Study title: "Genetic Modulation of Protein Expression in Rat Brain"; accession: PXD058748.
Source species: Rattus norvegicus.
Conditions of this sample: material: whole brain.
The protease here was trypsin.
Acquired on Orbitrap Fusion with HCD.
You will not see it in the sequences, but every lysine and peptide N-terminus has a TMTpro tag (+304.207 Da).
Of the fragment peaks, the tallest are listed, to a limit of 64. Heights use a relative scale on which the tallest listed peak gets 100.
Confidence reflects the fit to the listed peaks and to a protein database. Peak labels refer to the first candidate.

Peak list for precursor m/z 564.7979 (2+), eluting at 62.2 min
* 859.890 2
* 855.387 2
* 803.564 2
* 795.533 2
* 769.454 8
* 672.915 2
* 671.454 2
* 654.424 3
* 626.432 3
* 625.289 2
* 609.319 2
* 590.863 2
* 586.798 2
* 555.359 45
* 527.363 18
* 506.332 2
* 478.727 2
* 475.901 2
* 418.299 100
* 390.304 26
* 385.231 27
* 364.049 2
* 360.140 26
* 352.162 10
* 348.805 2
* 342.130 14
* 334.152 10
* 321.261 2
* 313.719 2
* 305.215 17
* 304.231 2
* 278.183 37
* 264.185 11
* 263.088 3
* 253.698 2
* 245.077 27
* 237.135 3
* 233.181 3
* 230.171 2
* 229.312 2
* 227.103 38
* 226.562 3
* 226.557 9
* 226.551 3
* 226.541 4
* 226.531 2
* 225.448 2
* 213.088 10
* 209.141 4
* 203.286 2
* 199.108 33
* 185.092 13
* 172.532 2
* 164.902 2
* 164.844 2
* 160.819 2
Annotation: 209.14 int HV-CO, 213.09 y(2)-H2O, 237.14 int HV, 245.08 int DE, 305.22 whole tag, 342.13 y(3)-H2O, 352.16 int HVD, 360.14 y(3), 385.23 b(4) 2+, 390.30 a(1), 418.30 b(1), 527.36 a(2), 555.36 b(2), 626.43 a(3), 654.42 b(3), 769.45 b(4)
Candidate peptides:
* IHVDEDP: 0.50